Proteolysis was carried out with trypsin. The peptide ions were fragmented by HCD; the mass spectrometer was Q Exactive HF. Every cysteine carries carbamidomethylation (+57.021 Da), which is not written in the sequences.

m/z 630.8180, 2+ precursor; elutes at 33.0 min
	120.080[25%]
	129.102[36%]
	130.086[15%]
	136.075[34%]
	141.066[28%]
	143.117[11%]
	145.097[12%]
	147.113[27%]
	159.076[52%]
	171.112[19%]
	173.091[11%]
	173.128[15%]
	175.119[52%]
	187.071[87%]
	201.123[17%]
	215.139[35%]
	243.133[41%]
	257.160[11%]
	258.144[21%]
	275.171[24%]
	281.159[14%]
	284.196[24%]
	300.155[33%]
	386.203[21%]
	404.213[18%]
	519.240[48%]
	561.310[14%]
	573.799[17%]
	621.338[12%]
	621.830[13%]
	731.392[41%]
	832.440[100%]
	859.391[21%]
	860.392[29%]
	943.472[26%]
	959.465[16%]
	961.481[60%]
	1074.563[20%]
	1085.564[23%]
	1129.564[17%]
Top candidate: GELETVLDEQK
Confidence: almost certain, 99%
PTMs: none
Explained intensity: 66%
Bonds covered: 8 of 10
Precursor neutral mass: 1259.621 Da
Annotation: 147.11 = y1, 275.17 = y2, 404.21 = y3, 519.24 = y4, 731.39 = y6, 832.44 = y7, 961.48 = y8, 1074.56 = y9, 187.07 = b2, 300.16 = b3, 129.10 = y1-H2O, 130.09 = y1-NH3, 257.16 = y2-H2O, 258.14 = y2-NH3, 386.20 = y3-H2O, 943.47 = y8-H2O, 159.08 = a2, 173.13 = internal TV-CO, 201.12 = internal TV, 215.14 = internal EL-CO, 243.13 = internal EL